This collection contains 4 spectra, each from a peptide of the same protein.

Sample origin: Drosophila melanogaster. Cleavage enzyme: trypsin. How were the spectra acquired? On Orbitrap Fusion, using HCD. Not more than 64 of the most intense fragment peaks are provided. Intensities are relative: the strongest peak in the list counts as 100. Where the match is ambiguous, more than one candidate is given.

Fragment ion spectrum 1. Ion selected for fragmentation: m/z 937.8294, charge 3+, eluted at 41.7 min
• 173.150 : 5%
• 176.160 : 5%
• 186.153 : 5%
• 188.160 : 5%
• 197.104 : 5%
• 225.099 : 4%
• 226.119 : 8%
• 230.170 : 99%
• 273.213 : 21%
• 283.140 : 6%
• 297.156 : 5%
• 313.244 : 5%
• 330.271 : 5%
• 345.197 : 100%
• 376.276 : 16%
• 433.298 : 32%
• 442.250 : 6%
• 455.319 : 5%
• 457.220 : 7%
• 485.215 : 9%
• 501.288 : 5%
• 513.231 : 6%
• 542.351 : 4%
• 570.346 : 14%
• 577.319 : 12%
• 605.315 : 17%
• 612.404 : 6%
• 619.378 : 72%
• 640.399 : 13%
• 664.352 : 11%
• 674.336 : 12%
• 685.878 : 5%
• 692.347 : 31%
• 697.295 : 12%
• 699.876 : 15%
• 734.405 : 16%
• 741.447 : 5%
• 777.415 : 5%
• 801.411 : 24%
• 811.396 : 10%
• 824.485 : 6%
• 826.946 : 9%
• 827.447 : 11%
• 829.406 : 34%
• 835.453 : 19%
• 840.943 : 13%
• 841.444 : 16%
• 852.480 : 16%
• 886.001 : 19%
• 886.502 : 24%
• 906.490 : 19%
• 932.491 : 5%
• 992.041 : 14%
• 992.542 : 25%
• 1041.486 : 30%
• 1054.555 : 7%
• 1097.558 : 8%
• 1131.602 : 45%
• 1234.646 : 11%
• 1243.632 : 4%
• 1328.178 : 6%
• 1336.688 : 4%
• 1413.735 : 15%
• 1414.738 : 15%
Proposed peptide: (tmt)-DPYSHPDK(tmt)PGQPQATDWGK(tmt)
Confidence: almost certain
Next best: none
Labelled peaks: 197.104 [int SH-CO] | 225.099 [int SH] | 226.119 [int QP] | 230.170 [tag ion] | 283.140 [int PGQ] | 297.156 [int PQA] | 345.197 [b1] | 376.276 [y1] | 433.298 [y2] | 442.250 [b2] | 455.319 [int K(tmt)P] | 485.215 [int PYSH] | 513.231 [int PQATD] | 570.346 [int PDK(tmt)] | 577.319 [a3] | 605.315 [b3] | 619.378 [y3] | 640.399 [int K(tmt)PGQ] | 664.352 [a4] | 674.336 [b4-H2O] | 692.347 [b4] | 697.295 [int PYSHPD] | 699.876 [b8++] | 734.405 [y4] | 801.411 [a5] | 811.396 [b5-H2O] | 829.406 [b5] | 835.453 [y5] | 840.943 [b11++] | 841.444 [b11++ isotope] | 852.480 [int PDK(tmt)PGQ] | 886.001 [y12++] | 886.502 [y12++ isotope] | 906.490 [y6] | 992.041 [y14++] | 992.542 [y14++ isotope] | 1041.486 [b7] | 1131.602 [y8] | 1413.735 [y11] | 1414.738 [y11 isotope]

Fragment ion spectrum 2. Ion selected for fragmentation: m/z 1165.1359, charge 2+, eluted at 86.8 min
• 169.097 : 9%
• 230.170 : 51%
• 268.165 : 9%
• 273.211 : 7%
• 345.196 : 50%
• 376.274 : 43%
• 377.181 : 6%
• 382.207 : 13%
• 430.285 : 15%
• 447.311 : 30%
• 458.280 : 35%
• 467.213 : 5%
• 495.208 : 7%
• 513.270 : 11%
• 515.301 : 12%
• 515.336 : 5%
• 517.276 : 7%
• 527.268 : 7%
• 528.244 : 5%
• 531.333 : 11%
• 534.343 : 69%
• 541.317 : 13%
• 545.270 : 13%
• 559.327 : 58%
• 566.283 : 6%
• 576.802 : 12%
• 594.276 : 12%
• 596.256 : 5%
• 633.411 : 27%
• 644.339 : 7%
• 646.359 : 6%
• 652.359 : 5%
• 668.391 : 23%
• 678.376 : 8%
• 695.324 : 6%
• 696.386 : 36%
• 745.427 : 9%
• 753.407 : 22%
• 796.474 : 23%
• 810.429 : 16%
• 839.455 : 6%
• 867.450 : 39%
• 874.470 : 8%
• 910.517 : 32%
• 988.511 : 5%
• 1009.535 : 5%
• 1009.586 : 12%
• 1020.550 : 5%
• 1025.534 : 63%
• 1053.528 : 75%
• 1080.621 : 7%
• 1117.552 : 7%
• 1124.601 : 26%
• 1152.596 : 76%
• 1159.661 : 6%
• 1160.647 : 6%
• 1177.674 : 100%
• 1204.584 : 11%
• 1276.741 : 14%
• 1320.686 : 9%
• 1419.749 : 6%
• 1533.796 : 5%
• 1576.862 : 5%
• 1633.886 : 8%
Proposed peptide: (tmt)-DLTHGGGWVPAVNYVSAK(tmt)
Confidence: almost certain
Next best: none
Labelled peaks: 169.097 [int PA] | 230.170 [tag ion] | 268.165 [int VPA] | 345.196 [b1] | 376.274 [y1] | 377.181 [int VNY] | 382.207 [int PAVN] | 430.285 [a2] | 447.311 [y2] | 458.280 [b2] | 531.333 [a3] | 534.343 [y3] | 541.317 [b3-H2O] | 545.270 [int PAVNY] | 559.327 [b3] | 576.802 [b9++] | 633.411 [y4] | 644.339 [int PAVNYV] | 668.391 [a4] | 678.376 [b4-H2O] | 696.386 [b4] | 753.407 [b5] | 796.474 [y5] | 810.429 [b6] | 839.455 [a7] | 867.450 [b7] | 910.517 [y6] | 1009.586 [y7] | 1025.534 [a8] | 1053.528 [b8] | 1080.621 [y8] | 1124.601 [a9] | 1152.596 [b9] | 1159.661 [y9-H2O] | 1160.647 [y9-NH3] | 1177.674 [y9] | 1276.741 [y10] | 1320.686 [b11] | 1419.749 [b12] | 1533.796 [b13] | 1576.862 [y13] | 1633.886 [y14]

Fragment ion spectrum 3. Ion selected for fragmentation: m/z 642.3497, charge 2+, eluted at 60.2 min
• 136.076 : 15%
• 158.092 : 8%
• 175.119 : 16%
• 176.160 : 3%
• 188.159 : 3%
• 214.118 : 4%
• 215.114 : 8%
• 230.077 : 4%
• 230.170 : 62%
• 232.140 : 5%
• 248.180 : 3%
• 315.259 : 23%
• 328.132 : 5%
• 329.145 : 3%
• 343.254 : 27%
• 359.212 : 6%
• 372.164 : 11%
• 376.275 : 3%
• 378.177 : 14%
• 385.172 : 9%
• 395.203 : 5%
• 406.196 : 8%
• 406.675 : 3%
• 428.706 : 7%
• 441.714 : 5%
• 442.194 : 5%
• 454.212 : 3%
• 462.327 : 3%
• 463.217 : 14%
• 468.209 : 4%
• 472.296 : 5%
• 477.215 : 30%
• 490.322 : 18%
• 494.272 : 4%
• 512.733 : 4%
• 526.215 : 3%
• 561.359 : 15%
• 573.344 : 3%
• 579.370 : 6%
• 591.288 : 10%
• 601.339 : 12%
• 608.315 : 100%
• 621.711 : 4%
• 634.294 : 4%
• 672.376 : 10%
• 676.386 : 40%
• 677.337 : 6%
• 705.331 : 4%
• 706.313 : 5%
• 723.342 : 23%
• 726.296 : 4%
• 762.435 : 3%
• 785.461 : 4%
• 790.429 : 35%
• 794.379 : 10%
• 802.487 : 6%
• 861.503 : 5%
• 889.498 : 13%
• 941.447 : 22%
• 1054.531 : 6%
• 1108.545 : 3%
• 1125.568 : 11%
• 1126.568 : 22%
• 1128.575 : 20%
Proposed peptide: (tmt)-IFADNVYGR
Confidence: almost certain
Next best: none
Labelled peaks: 136.076 [Y immonium] | 158.092 [y1-NH3] | 175.119 [y1] | 214.118 [int NV] | 215.114 [y2-NH3] | 230.077 [int DN] | 230.170 [tag ion] | 232.140 [y2] | 315.259 [a1] | 329.145 [int DNV] | 343.254 [b1] | 378.177 [y3-NH3] | 395.203 [y3] | 462.327 [a2] | 490.322 [b2] | 494.272 [y4] | 561.359 [b3] | 591.288 [y5-NH3] | 608.315 [y5] | 676.386 [b4] | 705.331 [y6-H2O] | 706.313 [y6-NH3] | 723.342 [y6] | 762.435 [a5] | 790.429 [b5] | 794.379 [y7] | 861.503 [a6] | 889.498 [b6] | 941.447 [y8]

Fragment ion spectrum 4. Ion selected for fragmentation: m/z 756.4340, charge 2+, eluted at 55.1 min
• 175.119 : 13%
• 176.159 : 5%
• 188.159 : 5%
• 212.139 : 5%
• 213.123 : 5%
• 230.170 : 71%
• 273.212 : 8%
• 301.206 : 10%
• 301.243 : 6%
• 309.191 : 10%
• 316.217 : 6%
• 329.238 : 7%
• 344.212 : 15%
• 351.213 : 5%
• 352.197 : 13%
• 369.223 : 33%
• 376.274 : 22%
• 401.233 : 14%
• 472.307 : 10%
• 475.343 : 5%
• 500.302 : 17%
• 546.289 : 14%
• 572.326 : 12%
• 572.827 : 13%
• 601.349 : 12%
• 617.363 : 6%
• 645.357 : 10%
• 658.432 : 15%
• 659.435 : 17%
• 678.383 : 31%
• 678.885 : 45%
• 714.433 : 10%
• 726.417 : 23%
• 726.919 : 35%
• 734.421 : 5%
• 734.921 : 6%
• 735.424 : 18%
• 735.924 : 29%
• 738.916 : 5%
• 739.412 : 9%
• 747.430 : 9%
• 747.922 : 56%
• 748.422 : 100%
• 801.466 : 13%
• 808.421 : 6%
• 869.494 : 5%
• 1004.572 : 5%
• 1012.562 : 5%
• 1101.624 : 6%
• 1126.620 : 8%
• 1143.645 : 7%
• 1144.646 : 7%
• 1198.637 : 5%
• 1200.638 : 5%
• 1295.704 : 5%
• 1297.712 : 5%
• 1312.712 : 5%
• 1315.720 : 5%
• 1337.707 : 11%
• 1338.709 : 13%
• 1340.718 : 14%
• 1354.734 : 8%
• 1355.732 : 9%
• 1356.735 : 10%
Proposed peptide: (tmt)-NGVTLSWRPPR
Confidence: almost certain
Next best: none
Labelled peaks: 175.119 [y1] | 230.170 [tag ion] | 316.217 [a1] | 344.212 [b1] | 351.213 [y3-H2O] | 352.197 [y3-NH3] | 369.223 [y3] | 401.233 [b2] | 472.307 [a3] | 500.302 [b3] | 572.326 [b8++] | 572.827 [b8++ isotope] | 601.349 [b4] | 714.433 [b5] | 747.430 [prec-H2O++] | 747.922 [prec-NH3++] | 748.422 [prec-NH3++ isotope] | 801.466 [b6] | 1012.562 [y8] | 1126.620 [b8-NH3] | 1143.645 [b8] | 1144.646 [b8 isotope]

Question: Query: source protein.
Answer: Bent, isoform F (bt, D1YSG0).